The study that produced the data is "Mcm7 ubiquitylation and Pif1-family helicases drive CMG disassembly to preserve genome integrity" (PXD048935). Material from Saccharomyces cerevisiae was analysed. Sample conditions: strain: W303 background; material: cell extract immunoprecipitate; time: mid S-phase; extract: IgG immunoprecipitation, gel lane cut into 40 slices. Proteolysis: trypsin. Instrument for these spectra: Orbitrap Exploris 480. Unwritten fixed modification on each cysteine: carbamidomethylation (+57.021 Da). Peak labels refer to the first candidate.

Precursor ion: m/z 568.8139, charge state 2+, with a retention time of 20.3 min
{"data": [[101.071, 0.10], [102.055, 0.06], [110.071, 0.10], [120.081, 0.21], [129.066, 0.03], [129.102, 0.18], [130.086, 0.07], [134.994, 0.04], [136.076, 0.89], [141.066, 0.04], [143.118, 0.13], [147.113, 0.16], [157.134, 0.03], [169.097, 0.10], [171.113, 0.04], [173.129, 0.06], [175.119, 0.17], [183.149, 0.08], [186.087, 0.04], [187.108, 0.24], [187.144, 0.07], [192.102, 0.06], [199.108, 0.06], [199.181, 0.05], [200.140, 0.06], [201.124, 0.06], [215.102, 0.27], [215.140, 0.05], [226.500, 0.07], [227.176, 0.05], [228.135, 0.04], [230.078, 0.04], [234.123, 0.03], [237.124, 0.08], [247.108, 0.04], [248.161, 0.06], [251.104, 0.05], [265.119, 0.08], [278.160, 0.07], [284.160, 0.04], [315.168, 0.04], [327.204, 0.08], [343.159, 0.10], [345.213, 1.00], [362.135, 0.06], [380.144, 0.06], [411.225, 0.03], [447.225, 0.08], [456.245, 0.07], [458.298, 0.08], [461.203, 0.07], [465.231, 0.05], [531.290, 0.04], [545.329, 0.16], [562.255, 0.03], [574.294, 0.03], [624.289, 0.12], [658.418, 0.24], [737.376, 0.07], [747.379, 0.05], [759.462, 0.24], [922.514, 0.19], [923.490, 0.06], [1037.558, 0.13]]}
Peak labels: 129.102 y1-H2O+, 130.086 y1-NH3+, 136.076 Y immonium, 147.113 y1+, 171.113 int. PT-CO, 173.129 int. IS-CO, 187.108 a2+, 187.144 int. TI-CO, 199.108 int. PT, 201.124 int. IS, 215.102 b2+, 215.140 int. TI, 237.124 int. YT-CO, 247.108 int. YT-H2O, 248.161 y2+, 265.119 int. YT, 327.204 y3-H2O+, 345.213 y3+, 362.135 int. DYT-H2O, 380.144 int. DYT, 458.298 y4+, 461.203 b4-H2O+, 545.329 y5+, 658.418 y6+, 759.462 y7+, 1037.558 y9+
Call: VDYTISIPTK (prob. 99%)
PTMs: none
Formula: C52H85N11O17
Precursor error: +0.7 ppm
Explained intensity: 63%
Cleavages seen: 9 of 9
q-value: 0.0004
Measured neutral mass: 1135.613 Da